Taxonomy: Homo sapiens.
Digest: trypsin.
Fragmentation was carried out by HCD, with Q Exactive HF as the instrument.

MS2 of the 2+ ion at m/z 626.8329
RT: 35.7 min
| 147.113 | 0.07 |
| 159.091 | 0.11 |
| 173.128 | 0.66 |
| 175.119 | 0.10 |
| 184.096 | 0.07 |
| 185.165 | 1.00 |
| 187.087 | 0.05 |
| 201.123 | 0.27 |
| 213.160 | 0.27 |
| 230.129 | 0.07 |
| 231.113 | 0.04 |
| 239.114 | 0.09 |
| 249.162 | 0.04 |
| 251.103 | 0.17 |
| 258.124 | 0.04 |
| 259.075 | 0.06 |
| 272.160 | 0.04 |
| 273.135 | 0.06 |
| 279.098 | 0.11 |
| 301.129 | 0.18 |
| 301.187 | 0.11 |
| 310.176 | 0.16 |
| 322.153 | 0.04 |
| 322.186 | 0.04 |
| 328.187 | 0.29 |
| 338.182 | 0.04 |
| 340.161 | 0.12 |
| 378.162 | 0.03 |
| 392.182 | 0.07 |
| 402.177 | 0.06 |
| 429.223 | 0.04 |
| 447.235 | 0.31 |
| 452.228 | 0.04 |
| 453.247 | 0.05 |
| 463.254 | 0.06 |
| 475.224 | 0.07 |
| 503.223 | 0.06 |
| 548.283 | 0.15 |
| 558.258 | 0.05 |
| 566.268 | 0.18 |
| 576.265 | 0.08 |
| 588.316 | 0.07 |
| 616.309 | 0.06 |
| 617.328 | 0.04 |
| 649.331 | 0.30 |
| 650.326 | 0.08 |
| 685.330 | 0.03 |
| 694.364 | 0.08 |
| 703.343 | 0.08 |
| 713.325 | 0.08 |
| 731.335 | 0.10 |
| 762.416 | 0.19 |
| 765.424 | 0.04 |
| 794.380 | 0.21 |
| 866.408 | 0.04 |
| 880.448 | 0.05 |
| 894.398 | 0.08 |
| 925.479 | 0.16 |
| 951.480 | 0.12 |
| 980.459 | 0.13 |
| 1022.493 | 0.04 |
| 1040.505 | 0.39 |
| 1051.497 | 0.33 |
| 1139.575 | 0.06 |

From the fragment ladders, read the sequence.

The 2+ precursor ion, m/z 626.8329, has neutral mass 1251.651 Da.

y ladder, starting at 19.018 for water plus a proton, read from the C-terminus:
y1 147.113: +128.095 = K
y2 310.176: +163.063 = Y
y3 447.235: +137.059 = H
y4 548.283: +101.048 = T
y5 649.331: +101.048 = T
y6 762.416: +113.085 = L/I
y7 925.479: +163.063 = Y
y8 1040.505: +115.026 = D
y9 1139.575: +99.070 = V
MH+ minus the last y ion: 113.08 = L/I

b ladder as read from the N-terminus, with a proton (1.007) as the base:
b2 213.160: +212.153 = a gap that fits L/I + V (order open)
b3 328.187: +115.027 = D

Peptide matched to the spectrum: LVDYITTHYK, computed mass 1251.650 Da. Caveat: nothing in these steps tells L from I.

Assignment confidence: firm, 99%
Peak assignments: a2+ = 185.165, y8+ = 1040.505, y3+ = 447.235, y5+ = 649.331, b3+ = 328.187, b2+ = 213.160, y6+ = 762.416, int. HY = 301.129, int. DY-CO = 251.103, y7+ = 925.479, y2+ = 310.176, y4+ = 548.283, int. TTH = 340.161, int. DY = 279.098, int. TH = 239.114, y1+ = 147.113, int. DYI = 392.182, int. HY-CO = 273.135, y9+ = 1139.575, int. TTHY = 503.223, int. THY = 402.177, int. ITTH = 453.247, int. TTH-H2O = 322.153, y3-H2O+ = 429.223, y8-H2O+ = 1022.493